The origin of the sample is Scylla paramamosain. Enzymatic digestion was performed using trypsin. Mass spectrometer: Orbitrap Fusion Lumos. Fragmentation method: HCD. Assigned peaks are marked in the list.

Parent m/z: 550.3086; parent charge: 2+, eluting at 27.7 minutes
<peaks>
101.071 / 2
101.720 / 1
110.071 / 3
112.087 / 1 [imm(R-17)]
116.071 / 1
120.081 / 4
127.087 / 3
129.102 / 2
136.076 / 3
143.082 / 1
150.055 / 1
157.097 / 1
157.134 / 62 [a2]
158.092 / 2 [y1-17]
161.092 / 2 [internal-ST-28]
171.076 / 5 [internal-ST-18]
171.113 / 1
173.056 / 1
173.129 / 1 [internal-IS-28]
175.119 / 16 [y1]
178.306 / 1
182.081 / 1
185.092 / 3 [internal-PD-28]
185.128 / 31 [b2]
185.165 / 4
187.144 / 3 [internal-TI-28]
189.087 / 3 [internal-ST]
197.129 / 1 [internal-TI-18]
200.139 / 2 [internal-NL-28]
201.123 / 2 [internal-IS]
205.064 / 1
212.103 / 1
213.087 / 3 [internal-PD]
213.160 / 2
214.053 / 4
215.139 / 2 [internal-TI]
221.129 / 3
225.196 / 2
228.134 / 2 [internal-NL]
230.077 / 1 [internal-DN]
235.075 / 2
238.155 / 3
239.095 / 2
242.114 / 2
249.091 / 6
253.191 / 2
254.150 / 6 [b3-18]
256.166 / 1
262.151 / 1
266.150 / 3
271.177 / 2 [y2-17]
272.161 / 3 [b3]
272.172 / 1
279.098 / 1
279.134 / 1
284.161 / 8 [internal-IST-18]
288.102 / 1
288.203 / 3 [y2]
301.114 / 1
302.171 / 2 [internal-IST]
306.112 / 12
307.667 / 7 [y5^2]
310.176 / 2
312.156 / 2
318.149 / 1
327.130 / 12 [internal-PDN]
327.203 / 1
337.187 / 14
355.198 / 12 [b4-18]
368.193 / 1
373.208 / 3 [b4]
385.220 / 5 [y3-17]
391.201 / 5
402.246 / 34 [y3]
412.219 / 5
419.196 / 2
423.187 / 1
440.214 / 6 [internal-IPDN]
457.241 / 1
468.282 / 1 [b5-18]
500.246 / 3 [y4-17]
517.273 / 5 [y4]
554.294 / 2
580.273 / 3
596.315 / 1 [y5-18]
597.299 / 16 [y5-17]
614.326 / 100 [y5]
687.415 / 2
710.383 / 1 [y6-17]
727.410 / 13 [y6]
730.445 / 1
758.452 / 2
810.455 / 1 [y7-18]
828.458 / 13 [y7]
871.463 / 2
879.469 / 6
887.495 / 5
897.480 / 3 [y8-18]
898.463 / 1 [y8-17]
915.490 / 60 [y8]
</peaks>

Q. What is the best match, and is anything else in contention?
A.
1. AISTIPDNLR	near certain, 99%

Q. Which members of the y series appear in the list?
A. y1, y2, y3, y4, y5, y6, y7 and y8.